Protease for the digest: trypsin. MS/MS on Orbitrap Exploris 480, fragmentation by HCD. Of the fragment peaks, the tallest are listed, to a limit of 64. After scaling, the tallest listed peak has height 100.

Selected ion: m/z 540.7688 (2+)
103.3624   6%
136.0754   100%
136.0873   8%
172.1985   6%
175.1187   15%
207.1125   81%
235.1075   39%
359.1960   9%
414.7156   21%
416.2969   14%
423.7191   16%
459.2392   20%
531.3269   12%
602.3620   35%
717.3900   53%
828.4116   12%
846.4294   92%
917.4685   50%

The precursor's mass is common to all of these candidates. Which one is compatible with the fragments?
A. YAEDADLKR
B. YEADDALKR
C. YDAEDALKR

Answer: A

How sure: high, 99%
Marked peaks: {"136.0754": "imm(Y)", "846.4294": "y7", "207.1125": "a2", "717.3900": "y6", "917.4685": "y8", "235.1075": "b2", "602.3620": "y5", "414.7156": "y7-H2O++", "459.2392": "y8++", "423.7191": "y7++", "175.1187": "y1", "416.2969": "y3", "531.3269": "y4", "828.4116": "y7-H2O", "359.1960": "y6++"}